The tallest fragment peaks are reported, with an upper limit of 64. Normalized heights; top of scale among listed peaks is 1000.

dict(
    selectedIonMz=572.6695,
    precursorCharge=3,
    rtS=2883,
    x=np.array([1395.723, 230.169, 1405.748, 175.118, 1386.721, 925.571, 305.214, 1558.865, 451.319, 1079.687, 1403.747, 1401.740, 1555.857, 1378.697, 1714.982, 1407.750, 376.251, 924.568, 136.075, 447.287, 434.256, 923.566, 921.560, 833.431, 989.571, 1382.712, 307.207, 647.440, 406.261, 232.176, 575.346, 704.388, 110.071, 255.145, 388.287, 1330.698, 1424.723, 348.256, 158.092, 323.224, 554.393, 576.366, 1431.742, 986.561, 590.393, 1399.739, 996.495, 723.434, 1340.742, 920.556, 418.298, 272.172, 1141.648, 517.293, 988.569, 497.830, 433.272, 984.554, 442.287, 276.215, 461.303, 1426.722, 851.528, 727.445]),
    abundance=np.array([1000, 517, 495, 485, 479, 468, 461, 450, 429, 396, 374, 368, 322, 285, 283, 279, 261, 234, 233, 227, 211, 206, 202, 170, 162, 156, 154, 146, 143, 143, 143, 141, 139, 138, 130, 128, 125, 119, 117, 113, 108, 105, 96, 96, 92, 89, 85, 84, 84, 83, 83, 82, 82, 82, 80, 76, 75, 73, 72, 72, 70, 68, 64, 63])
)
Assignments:
175.118 y1 +R
442.287 y4^2 +YIK[+304.2071]
1141.648 y6 +EE
1340.742 y8 +AQ
376.251 b1 +[+304.2071]-A
447.287 b2 +A
575.346 b3 +Q
704.388 b4 +E
833.431 b5 +E
996.495 b6 +Y
158.092 y1-NH3
590.393 y2-NH3
348.256 a1
136.075 imm(Y)
305.214 intact tag
Ranked matches:
1) [+304.2071]-AAQEEYIK[+304.2071]R (99%)
PTMs: a TMTpro tag on the N-terminus and a TMTpro tag on K8 | Elemental formula: C64[13C]14H128N16[15N]4O22 | Calculated monoisotopic mass: 1714.9863 Da | Error: +0.2 ppm | Explained intensity: 21% | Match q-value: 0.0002 | Order not shown by the fragments: I7-K8

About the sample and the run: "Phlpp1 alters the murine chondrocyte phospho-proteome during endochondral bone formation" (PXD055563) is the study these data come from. The biological material was derived from Mus musculus. The sample: material: chondrocytes; extract: total protein (unenriched); fraction: 02. Protein cleavage by trypsin. Mass spectrometer used: Orbitrap Fusion Lumos.